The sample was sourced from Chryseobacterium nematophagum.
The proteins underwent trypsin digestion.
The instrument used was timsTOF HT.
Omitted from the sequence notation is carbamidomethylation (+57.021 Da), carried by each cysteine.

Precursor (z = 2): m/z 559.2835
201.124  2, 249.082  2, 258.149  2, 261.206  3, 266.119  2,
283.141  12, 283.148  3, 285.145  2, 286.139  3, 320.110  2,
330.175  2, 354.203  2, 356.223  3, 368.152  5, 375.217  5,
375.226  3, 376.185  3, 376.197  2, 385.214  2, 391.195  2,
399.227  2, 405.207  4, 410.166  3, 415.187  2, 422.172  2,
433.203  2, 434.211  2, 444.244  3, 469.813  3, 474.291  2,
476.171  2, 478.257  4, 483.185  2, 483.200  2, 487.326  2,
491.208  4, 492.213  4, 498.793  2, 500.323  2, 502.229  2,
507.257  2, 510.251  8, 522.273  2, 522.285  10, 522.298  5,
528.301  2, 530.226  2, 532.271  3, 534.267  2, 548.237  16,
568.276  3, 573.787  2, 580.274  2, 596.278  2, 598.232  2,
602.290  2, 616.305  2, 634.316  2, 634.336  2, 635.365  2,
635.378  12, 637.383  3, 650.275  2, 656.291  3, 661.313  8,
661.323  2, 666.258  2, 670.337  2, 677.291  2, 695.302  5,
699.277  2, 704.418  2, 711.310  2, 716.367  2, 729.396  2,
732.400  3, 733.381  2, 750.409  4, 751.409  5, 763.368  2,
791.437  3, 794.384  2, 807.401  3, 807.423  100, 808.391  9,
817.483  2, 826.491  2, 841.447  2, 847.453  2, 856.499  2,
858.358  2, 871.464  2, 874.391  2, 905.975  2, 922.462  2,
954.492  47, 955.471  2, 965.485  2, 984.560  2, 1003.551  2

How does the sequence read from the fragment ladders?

The precursor ion (m/z 559.2835, charge 2+) has a neutral mass of 1116.552 Da.

With water plus a proton (19.018) as the starting point, the y ladder from the C-terminus reads:
y? 375.226: +356.208 = an unresolved gap
y? 522.298: +147.072 = F
y? 635.378: +113.080 = L/I
y? 750.409: +115.031 = D
y? 807.423: +57.014 = G
y? 954.492: +147.069 = F
Last y -> MH+ (whole peptide): 163.07 = Y

b ions read from the N-terminal end; the starting point is a proton (1.007):
b? 483.185: +482.178 = an unresolved gap
b? 596.278: +113.093 = L/I
b? 858.358: +262.080 = a gap, perhaps D + F, or D + M(+15.99), or M + M
Delta (MH+ - H2O - last b): 241.19 = a gap, perhaps K + L/I

From b 858.358, y 375.226 and the neutral mass: 115.02 = D

These singly charged ions give only part of the sequence: YFGDLFD[241.19]. I and L are not distinguished.

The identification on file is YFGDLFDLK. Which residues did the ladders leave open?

LK weighs 241.179, for the gap of 241.19.
Total: 1116.549 Da calculated, 1116.552 Da from the precursor.

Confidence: 0.99
Ion assignments:
375.226 → y3 +DLK
522.298 → y4 +F
635.378 → y5 +L
750.409 → y6 +D
807.423 → y7 +G
954.492 → y8 +F
483.185 → b4
596.278 → b5 +L
858.358 → b7 +FD
732.400 → y6-H2O
733.381 → y6-NH3
283.141 → a2
568.276 → a5
286.139 → int(GDL)
376.185 → int(DLF)